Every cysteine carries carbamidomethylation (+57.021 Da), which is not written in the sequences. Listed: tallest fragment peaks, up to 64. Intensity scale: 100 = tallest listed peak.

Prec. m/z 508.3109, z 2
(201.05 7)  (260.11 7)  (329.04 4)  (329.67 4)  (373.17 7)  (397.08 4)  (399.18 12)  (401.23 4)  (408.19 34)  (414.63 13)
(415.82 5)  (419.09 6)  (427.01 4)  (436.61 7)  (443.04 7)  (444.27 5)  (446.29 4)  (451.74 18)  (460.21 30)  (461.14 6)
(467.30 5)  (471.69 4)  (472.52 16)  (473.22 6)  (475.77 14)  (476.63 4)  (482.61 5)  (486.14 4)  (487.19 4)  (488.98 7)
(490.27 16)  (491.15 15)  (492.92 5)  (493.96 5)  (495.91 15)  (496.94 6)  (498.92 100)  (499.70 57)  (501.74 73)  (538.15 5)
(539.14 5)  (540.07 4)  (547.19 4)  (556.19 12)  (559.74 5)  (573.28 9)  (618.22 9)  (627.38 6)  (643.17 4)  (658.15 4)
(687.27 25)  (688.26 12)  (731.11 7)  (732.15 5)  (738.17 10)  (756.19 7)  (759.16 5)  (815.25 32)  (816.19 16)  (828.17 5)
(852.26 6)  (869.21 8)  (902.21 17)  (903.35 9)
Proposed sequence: LSQNISIIK (confidence 99%)
PTMs: none; Elemental formula: C45H82N12O14; Theoretical neutral mass: 1014.6073 Da; Precursor error: -0.1 ppm; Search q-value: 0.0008; From protein: Aminotransferase class I/classII large domain-containing protein (KP509_22G058700, A0A8T2S8H6); Protein positions: 180-188; Organism: Ceratopteris richardii; Measured neutral mass: 1014.607 Da; Order not fixed by the main ion series: I8-K9
Interpreted peaks: 498.92 (p-18(2+)); 408.19 (y7(2+)); 815.25 (y7); 460.21 (y4); 687.27 (y6); 451.74 (y8(2+)); 816.19 (y7 M+1); 688.26 (y6 M+1); 556.19 (b5); 399.18 (y7-18(2+)); 573.28 (y5); 373.17 (y3); 201.05 (b2); 260.11 (y2); 852.26 (b8-17); 461.14 (y4 M+1); 539.14 (b5-17); 538.15 (b5-18); 643.17 (b6); 329.04 (b3)

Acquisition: The origin of the sample is Ceratopteris richardii. Sample details: run type: fraction series; material: frond extract; extract: native extract, size exclusion chromatography. enzyme=trypsin. Instrument = Orbitrap Fusion. Expect fragment mass errors of up to 0.5 m/z.